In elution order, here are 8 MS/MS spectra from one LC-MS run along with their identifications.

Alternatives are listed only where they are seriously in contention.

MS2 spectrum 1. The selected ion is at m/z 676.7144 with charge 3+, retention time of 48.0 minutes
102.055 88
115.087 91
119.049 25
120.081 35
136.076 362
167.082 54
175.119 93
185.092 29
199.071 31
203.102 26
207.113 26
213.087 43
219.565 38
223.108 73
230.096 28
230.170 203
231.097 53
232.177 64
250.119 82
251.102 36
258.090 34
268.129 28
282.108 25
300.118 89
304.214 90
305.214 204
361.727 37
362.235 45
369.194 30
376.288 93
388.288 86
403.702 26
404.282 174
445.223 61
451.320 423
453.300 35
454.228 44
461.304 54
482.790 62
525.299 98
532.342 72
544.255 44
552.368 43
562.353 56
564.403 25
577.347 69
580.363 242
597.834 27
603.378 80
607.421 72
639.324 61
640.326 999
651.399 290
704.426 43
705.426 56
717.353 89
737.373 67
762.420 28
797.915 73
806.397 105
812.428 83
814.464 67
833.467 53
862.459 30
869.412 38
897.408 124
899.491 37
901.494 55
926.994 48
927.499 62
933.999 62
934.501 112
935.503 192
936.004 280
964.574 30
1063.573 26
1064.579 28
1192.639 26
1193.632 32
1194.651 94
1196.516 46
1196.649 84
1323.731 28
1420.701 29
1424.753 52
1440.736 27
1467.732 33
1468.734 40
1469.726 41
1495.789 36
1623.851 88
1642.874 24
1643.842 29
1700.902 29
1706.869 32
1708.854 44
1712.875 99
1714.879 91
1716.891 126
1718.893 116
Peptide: [TMTpro]-VGAATETELEDRK[TMTpro] at M+1
Posterior probability: 99%
Not ruled out: nothing close
Peak labels:
  102.055 E immonium
  304.214 y2^2
  305.214 tag ion
  361.727 y3^2
  376.288 a1
  404.282 b1
  451.320 y1
  461.304 b2
  482.790 y5^2
  532.342 b3
  597.834 y7^2
  603.378 b4
  607.421 y2
  704.426 b5
  705.426 y3-17
  812.428 y12^2
  833.467 b6
  964.574 y5
  1420.701 b11
  1424.753 y9
  1495.789 y10
  1623.851 y12

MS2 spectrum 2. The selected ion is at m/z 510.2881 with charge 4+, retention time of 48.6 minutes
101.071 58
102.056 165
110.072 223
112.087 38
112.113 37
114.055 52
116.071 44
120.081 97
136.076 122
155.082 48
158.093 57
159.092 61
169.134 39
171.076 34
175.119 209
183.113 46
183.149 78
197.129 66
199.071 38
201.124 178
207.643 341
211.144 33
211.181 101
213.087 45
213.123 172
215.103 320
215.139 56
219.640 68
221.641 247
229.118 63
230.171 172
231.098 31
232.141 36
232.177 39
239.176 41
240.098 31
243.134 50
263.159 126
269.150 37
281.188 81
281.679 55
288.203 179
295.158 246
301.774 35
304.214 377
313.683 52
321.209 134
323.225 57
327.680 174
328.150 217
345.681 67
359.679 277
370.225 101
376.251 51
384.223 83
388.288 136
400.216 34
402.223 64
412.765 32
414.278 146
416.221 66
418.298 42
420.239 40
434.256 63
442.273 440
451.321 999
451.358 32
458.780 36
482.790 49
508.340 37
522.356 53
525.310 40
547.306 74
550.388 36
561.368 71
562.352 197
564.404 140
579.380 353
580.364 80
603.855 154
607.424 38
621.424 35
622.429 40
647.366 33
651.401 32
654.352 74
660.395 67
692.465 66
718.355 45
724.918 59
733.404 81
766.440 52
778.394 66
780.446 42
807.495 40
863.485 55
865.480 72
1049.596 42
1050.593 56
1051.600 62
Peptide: [TMTpro]-HM[Oxidation]EIIEEIDK[TMTpro]R at M+1
Posterior probability: 99%
Not ruled out: nothing close
Peak labels:
  102.056 E immonium
  110.072 H immonium
  112.087 R-17 immonium
  158.093 y1-17
  175.119 y1
  221.641 b1^2
  295.158 b2^2
  304.214 y2^2
  359.679 b3^2
  414.278 a1
  416.221 b4^2
  442.273 b1
  482.790 y5^2
  525.310 b2-64
  547.306 y6^2
  603.855 y7^2
  607.424 y2
  654.352 b3-64
  660.395 y8^2
  718.355 b3
  724.918 y9^2

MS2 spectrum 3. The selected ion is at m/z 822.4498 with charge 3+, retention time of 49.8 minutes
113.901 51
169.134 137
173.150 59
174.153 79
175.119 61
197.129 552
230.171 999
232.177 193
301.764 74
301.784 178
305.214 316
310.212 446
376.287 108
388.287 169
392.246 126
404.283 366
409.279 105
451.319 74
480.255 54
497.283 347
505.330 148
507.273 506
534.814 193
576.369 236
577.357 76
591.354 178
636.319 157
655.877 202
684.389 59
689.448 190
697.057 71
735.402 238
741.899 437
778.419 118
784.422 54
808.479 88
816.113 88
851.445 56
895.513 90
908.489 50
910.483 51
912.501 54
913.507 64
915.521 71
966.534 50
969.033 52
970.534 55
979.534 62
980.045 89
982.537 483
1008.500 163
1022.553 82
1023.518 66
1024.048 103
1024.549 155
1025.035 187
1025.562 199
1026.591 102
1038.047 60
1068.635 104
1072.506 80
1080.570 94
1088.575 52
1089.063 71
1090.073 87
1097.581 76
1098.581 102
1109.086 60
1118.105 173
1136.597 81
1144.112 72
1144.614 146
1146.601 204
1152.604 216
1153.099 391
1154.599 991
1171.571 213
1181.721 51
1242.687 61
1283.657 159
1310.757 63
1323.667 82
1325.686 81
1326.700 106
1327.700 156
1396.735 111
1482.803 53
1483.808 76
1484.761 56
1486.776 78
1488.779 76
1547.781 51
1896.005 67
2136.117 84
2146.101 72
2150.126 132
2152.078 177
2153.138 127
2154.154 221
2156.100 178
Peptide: [TMTpro]-SDEK[TMTpro]IEGDSSK[TMTpro]DEL at M+1
Posterior probability: 99%
Not ruled out: nothing close
Peak labels:
  305.214 tag ion
  392.246 b1
  507.273 b2
  534.814 b4^2
  591.354 b5^2
  636.319 b3
  655.877 b6^2
  684.389 b7^2
  741.899 b8^2
  808.479 y4
  816.113 precursor-18^3
  895.513 y5
  970.534 y12-18^2
  979.534 y12^2
  982.537 y6
  1068.635 b4
  1097.581 y7
  1098.581 y7 iso1
  1136.597 y8-18
  1154.599 y8
  1181.721 b5
  1310.757 b6
  1396.735 y10
  1482.803 b8
  1483.808 b8 iso1

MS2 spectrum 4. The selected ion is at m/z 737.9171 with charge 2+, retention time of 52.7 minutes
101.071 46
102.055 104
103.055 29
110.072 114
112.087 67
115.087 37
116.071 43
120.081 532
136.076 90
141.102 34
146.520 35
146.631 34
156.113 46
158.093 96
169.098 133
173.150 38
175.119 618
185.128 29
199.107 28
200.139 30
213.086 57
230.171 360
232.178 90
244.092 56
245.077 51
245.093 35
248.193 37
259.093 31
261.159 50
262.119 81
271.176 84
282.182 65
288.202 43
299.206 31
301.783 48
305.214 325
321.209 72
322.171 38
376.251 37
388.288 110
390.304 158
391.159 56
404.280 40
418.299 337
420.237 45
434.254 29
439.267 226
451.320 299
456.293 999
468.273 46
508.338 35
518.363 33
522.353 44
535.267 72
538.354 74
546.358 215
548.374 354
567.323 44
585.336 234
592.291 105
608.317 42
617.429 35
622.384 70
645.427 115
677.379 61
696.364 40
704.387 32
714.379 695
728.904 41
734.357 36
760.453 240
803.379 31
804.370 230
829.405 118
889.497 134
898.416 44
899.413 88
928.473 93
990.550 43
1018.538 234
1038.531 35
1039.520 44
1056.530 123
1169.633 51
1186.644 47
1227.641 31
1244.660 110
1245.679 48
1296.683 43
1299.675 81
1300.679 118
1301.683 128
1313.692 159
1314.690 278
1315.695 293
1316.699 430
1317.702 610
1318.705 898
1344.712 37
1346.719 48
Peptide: [TMTpro]-LQVDEEPAIR at M+1
Posterior probability: 99%
Not ruled out: nothing close
Peak labels:
  101.071 Q immonium
  102.055 E immonium
  112.087 R-17 immonium
  158.093 y1-17
  175.119 y1
  271.176 y2-17
  282.182 PAI internal
  288.202 y2
  305.214 tag ion
  390.304 a1
  418.299 b1
  439.267 y4-17
  456.293 y4
  518.363 a2
  546.358 b2
  567.323 y5-18
  585.336 y5
  617.429 a3
  645.427 b3
  696.364 y6-18
  714.379 y6
  728.904 precursor-17^2
  760.453 b4
  829.405 y7
  889.497 b5
  928.473 y8
  990.550 a6
  1018.538 b6
  1038.531 y9-18
  1056.530 y9

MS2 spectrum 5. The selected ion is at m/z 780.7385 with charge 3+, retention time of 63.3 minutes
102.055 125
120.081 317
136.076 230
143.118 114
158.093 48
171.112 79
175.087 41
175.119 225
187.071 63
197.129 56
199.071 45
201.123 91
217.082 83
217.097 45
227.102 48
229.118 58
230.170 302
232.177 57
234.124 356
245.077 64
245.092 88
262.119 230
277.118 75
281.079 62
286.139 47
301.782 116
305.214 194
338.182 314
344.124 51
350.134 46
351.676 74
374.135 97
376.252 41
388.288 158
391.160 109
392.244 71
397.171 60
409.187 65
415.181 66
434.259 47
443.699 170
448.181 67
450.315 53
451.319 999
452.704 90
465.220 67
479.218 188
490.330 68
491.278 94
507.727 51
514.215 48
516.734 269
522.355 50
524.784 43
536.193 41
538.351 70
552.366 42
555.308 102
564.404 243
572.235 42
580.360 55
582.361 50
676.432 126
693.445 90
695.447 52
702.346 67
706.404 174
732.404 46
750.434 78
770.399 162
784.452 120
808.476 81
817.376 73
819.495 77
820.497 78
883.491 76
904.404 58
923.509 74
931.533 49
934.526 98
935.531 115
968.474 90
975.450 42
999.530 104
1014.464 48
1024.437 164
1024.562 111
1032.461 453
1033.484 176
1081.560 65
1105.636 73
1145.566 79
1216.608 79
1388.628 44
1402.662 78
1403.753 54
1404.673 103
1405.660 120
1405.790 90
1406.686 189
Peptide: [TMTpro]-SYM[Oxidation]DSAGLAVTDDEIK[TMTpro] at M+1
Posterior probability: 99%
Not ruled out: nothing close
Peak labels:
  102.055 E immonium
  136.076 Y immonium
  305.214 tag ion
  392.244 b1
  451.319 y1
  555.308 b2
  564.404 y2
  676.432 y3-17
  693.445 y3
  702.346 b3
  808.476 y4
  817.376 b4
  904.404 b5
  923.509 y5
  975.450 b6
  1014.464 b7-18
  1024.562 y6
  1032.461 b7
  1145.566 b8
  1216.608 b9

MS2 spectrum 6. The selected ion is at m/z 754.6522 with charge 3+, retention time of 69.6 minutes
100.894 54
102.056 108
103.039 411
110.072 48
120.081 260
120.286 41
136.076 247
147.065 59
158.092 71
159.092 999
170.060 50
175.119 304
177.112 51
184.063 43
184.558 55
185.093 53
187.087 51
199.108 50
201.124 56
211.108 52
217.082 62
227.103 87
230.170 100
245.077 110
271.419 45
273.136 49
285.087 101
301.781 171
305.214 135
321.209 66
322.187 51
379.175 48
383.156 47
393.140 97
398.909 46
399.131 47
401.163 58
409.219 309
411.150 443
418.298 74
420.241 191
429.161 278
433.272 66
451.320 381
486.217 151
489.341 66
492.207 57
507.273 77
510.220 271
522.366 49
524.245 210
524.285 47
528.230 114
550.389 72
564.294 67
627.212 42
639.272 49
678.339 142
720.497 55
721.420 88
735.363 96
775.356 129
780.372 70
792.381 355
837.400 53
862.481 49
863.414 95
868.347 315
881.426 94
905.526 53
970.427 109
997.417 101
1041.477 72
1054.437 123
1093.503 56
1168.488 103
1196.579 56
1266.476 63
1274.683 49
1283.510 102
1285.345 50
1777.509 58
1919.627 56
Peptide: [TMTpro]-DSGNGGWDNWDNDDSFR at M+1
Posterior probability: 95%
Not ruled out: nothing close
Peak labels:
  120.081 F immonium
  158.092 y1-17
  159.092 W immonium
  175.119 y1
  305.214 tag ion
  322.187 y2
  409.219 y3
  420.241 b1
  507.273 b2
  524.245 y4
  564.294 b3
  639.272 y5
  678.339 b4
  735.363 b5
  775.356 b6-17
  792.381 b6
  868.347 y7
  1054.437 y8
  1093.503 b8
  1168.488 y9
  1266.476 y10-17
  1283.510 y10

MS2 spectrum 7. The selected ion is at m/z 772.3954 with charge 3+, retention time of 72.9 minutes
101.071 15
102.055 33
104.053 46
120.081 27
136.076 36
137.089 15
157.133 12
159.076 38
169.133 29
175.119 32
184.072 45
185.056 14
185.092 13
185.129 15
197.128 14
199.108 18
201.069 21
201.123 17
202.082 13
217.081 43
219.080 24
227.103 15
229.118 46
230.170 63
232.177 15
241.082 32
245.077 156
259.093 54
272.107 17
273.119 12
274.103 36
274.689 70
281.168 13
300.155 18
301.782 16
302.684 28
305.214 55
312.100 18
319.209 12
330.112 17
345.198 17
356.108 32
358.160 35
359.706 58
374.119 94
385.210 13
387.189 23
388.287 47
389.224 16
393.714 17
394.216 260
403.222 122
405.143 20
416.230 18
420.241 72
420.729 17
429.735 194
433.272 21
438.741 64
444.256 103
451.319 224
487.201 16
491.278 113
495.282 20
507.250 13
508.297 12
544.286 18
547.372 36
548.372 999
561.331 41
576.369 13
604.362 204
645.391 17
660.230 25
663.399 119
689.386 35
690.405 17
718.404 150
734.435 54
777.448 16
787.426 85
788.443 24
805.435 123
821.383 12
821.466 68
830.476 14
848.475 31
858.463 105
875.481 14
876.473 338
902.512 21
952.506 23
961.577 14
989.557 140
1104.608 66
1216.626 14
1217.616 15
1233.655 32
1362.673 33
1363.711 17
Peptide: [TMTpro]-DALNSAIDEEMSADPK[TMTpro] at M+1
Posterior probability: 99%
Not ruled out: nothing close
Peak labels:
  102.055 E immonium
  104.053 M immonium
  157.133 AL-28 internal
  159.076 SA internal
  184.072 NS-18 internal
  185.129 AL internal
  201.069 MS-18 internal
  201.123 ID-28 internal
  202.082 NS internal
  217.081 DE-28 internal
  219.080 MS internal
  229.118 ID internal
  241.082 EE-18 internal
  245.077 DE internal
  259.093 EE internal
  273.119 NSA internal
  274.103 SAD internal
  274.689 y2^2
  300.155 AID internal
  305.214 tag ion
  356.108 DEE-18 internal
  358.160 IDE internal
  374.119 DEE internal
  387.189 SAID internal
  405.143 MSAD internal
  420.241 b1
  451.319 y1
  487.201 IDEE internal
  491.278 b2
  548.372 y2
  576.369 a3
  604.362 b3
  645.391 y3-18
  663.399 y3
  690.405 a4
  718.404 b4
  734.435 y4
  787.426 b5-18
  805.435 b5
  821.466 y5
  848.475 a6
  858.463 b6-18
  876.473 b6
  952.506 y6
  989.557 b7
  1362.673 b10

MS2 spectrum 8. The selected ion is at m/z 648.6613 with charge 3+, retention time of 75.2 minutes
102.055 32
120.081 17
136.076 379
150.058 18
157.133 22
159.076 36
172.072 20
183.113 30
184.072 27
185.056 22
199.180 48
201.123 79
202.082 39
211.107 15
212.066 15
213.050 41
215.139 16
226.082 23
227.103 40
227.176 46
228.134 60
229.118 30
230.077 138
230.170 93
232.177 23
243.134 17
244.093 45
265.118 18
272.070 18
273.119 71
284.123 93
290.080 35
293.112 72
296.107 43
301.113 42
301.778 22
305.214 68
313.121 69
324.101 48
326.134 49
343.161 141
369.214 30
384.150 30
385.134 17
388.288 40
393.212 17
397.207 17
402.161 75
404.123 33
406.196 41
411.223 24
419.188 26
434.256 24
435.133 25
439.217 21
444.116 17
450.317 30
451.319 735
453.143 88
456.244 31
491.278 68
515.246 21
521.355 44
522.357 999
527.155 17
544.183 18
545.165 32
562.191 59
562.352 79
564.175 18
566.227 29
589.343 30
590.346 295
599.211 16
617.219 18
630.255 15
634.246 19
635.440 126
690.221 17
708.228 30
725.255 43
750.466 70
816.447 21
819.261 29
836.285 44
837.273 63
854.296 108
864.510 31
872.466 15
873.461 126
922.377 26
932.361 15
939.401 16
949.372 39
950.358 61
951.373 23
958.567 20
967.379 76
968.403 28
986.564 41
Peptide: TGNEC[Carbamidomethyl]YELLNDLAK[TMTpro]
Posterior probability: 99%
Not ruled out: nothing close
Peak labels:
  102.055 E immonium
  136.076 Y immonium
  159.076 b2
  172.072 GN internal
  199.180 LL-28 internal
  201.123 DL-28 internal
  202.082 ND-28 internal
  215.139 EL-28 internal
  226.082 NE-18 internal
  227.176 LL internal
  228.134 LN internal
  229.118 DL internal
  230.077 ND internal
  243.134 EL internal
  244.093 NE internal
  265.118 YE-28 internal
  272.070 EC[Carbamidomethyl]-18 internal
  273.119 b3
  290.080 EC[Carbamidomethyl] internal
  293.112 YE internal
  296.107 C[Carbamidomethyl]Y-28 internal
  301.113 GNE internal
  305.214 tag ion
  324.101 C[Carbamidomethyl]Y internal
  343.161 LND internal
  384.150 b4-18
  385.134 b4-17
  402.161 b4
  404.123 NEC[Carbamidomethyl] internal
  406.196 YEL internal
  435.133 EC[Carbamidomethyl]Y-18 internal
  451.319 y1
  453.143 EC[Carbamidomethyl]Y internal
  456.244 LLND internal
  522.357 y2
  544.183 b5-18
  545.165 b5-17
  562.191 b5
  566.227 C[Carbamidomethyl]YEL internal
  635.440 y3
  708.228 b6-17
  725.255 b6
  750.466 y4
  836.285 b7-18
  837.273 b7-17
  854.296 b7
  864.510 y5
  949.372 b8-18
  950.358 b8-17
  967.379 b8

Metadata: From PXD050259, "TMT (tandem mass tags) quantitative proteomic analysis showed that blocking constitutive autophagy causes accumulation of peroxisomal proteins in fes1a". Organism: Arabidopsis thaliana. The sample: material: seedlings; medium: MS solid medium. enzyme=trypsin. Instrument: Q Exactive HF; fragmentation: HCD.